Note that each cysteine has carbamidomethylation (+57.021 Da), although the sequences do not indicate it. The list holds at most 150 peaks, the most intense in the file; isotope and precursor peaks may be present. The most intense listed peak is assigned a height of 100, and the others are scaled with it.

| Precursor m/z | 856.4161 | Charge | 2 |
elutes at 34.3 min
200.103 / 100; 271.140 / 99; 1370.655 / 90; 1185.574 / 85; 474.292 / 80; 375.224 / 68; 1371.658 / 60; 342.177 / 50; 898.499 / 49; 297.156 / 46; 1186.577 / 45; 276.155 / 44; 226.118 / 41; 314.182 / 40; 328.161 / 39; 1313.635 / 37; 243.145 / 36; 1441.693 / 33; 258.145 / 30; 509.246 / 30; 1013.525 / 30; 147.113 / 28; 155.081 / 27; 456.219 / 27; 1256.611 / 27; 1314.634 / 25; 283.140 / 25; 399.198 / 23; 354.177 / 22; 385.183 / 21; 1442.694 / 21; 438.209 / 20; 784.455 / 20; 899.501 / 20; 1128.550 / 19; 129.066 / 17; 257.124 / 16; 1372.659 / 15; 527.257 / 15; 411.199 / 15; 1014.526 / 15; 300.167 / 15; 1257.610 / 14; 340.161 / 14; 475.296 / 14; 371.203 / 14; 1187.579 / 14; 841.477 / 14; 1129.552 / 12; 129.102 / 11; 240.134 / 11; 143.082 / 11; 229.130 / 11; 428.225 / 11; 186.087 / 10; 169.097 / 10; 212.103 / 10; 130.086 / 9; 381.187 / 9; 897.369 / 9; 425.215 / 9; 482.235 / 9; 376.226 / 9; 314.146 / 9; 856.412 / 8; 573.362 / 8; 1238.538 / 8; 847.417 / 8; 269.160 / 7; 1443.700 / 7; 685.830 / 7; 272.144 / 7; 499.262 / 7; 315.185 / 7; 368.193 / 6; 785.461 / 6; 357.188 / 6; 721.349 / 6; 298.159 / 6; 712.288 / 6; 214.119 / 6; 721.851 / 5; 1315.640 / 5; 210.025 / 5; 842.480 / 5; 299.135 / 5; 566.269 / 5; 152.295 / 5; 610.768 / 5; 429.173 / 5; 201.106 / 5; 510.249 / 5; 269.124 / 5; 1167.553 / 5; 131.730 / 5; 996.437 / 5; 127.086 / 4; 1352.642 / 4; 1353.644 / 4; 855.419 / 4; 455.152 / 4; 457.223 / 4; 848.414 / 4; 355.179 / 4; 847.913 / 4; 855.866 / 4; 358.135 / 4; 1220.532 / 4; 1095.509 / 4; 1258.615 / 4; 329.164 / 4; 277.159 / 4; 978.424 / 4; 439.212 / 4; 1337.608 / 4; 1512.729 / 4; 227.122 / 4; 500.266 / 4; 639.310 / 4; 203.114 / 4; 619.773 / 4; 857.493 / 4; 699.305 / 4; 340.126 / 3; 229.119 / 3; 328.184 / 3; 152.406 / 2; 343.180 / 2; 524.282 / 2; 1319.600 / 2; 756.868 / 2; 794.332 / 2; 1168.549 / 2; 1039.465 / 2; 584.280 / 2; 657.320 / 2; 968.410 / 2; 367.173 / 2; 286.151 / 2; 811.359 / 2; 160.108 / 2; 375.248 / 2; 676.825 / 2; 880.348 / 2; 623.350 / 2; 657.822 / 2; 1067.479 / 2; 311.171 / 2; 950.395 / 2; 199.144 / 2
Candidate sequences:
  AAAGAGGENDGGPNVVVEK	65%
  AAAAGGGENDGGPNVVVEK	5%
  another sequence or form	30%
Two adjacent residues could be the other way round.
Explained peaks (first sequence): 127.086 internal GP-CO, 129.066 internal AG, 129.102 y(1)-H2O, 130.086 y(1)-NH3, 143.082 b(2), 147.113 y(1), 155.081 internal GP, 186.087 internal GAG, 199.144 internal VV, 200.103 internal AAG, 201.106 internal AAG iso1, 212.103 internal PN, 214.119 b(3), 229.119 internal VE, 243.145 a(4), 257.124 internal AGAG, 258.145 y(2)-H2O, 269.124 internal GPN, 271.140 b(4), 272.144 b(4) iso1, 276.155 y(2), 277.159 y(2) iso1, 311.171 internal PNV, 314.182 a(5), 315.185 a(5) iso1, 328.184 internal VVE, 342.177 b(5), 343.180 b(5) iso1, 358.135 internal GGEN, 368.193 internal GPNV, 371.203 a(6), 375.224 y(3), 376.226 y(3) iso1, 381.187 b(6)-H2O, 399.198 b(6), 428.225 a(7), 438.209 b(7)-H2O, 439.212 b(7)-H2O iso1, 456.219 b(7), 457.223 b(7) iso1, 474.292 y(4), 475.296 y(4) iso1, 573.362 y(5), 657.320 y(13)++, 657.822 y(13)++ iso1, 676.825 y(14)-H2O++, 685.830 y(14)++, 699.305 b(9), 721.349 y(15)++, 721.851 y(15)++ iso1, 784.455 y(7), 785.461 y(7) iso1, 841.477 y(8), 842.480 y(8) iso1, 847.417 p-H2O++, 847.913 p-H2O++ iso1, 848.414 p-H2O++ iso2, 856.412 p++, 898.499 y(9), 899.501 y(9) iso1, 1013.525 y(10), 1014.526 y(10) iso1, 1220.532 b(15)-H2O, 1238.538 b(15), 1256.611 y(12), 1257.610 y(12) iso1, 1258.615 y(12) iso2, 1313.635 y(13), 1314.634 y(13) iso1, 1315.640 y(13) iso2, 1319.600 b(16)-H2O, 1337.608 b(16), 1352.642 y(14)-H2O, 1353.644 y(14)-H2O iso1, 1370.655 y(14), 1371.658 y(14) iso1, 1372.659 y(14) iso2, 1441.693 y(15), 1442.694 y(15) iso1, 1443.700 y(15) iso2

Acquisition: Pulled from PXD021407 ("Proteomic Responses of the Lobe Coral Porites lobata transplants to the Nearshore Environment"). The sample was sourced from Porites lobata. Sample details: material: coral fragment; extract: host S9 post-mitochondrial protein fraction, tryptic digest. The proteins had been digested by trypsin. The measurements used Q Exactive as the mass spectrometer and HCD for fragmentation.